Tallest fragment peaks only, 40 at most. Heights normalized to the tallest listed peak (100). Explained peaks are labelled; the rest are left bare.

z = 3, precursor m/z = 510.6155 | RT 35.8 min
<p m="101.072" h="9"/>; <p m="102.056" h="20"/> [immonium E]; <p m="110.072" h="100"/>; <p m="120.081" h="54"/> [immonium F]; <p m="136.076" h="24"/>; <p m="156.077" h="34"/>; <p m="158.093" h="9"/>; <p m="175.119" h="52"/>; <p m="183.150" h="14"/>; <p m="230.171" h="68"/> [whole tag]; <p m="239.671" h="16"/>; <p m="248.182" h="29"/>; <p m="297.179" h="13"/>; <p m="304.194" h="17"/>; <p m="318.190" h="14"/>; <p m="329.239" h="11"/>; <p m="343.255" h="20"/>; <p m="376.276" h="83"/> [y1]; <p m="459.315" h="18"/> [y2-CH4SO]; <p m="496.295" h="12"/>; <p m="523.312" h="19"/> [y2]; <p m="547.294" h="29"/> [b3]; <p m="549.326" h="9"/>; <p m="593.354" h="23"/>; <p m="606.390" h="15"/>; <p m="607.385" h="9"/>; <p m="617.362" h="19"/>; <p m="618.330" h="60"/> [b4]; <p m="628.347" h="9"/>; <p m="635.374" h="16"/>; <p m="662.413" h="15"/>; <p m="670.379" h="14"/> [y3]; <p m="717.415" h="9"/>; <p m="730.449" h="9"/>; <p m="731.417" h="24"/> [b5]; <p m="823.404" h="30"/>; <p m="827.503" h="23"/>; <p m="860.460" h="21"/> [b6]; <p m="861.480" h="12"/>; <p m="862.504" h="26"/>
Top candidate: (tmt)-STEALEFM(ox)K(tmt)
Confidence: 0.99
Modifications: a TMT 6/10/11-plex tag on the N-terminus, oxidation on M8 and a TMT 6/10/11-plex tag on K9; Molecular formula: C62[13C]8H114N12[15N]2O21S; Explained intensity: 41%; Bond coverage: 6 of 8; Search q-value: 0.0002; From protein: BSD domain containing 1 (Bsdc1, A0A8I6AS17); Organism: Rattus norvegicus; Observed mass: 1528.825 Da; Order not fixed by the main ion series: S1-E3

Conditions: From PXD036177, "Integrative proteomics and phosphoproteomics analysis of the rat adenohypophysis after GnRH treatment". The specimen is from Rattus norvegicus. The sample: material: adenohypophysis; multiplexed conditions: negative control and GnRH (gonadorelin) treated. The digesting enzyme was trypsin. MS instrument: Q Exactive HF | fragmentation: HCD.